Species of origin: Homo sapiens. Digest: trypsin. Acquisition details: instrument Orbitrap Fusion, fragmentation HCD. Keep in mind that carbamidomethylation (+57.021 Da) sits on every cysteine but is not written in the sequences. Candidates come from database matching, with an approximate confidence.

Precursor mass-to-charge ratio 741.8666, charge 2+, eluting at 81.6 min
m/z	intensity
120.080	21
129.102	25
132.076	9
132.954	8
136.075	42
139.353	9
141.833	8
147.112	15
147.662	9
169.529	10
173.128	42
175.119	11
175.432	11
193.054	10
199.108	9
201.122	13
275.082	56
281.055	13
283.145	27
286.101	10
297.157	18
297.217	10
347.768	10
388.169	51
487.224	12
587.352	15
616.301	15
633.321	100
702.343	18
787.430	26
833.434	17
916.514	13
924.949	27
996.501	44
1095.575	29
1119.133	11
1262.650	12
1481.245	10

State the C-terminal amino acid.
Lysine [K].

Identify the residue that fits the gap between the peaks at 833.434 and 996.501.
That is a gap of 163.067, so it matches tyrosine (Y) (residue mass 163.063).

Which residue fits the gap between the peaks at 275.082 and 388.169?
The difference is 113.087, which corresponds to leucine or isoleucine (L/I), residue mass 113.084.

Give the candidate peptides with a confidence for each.
NCLVYSIPTNSSK, secure

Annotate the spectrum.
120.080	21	?
129.102	25	y1-H2O
132.076	9	?
132.954	8	?
136.075	42	imm(Y)
139.353	9	?
141.833	8	?
147.112	15	y1
147.662	9	?
169.529	10	?
173.128	42	int. SI-CO
175.119	11	?
175.432	11	?
193.054	10	?
199.108	9	int. PT
201.122	13	int. SI
275.082	56	b2
281.055	13	?
283.145	27	?
286.101	10	?
297.157	18	?
297.217	10	?
347.768	10	?
388.169	51	b3
487.224	12	b4
587.352	15	?
616.301	15	y6-NH3
633.321	100	y6
702.343	18	?
787.430	26	?
833.434	17	y8
916.514	13	?
924.949	27	?
996.501	44	y9
1095.575	29	y10
1119.133	11	?
1262.650	12	?
1481.245	10	?

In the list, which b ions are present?
b2, b3 and b4.

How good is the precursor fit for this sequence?
Using the theoretical m/z of 741.8665, one obtains an error of +0.1 ppm.

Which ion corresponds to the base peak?
mz=633.321; ion=y6; description=the last 6 residues (PTNSSK), charge 1+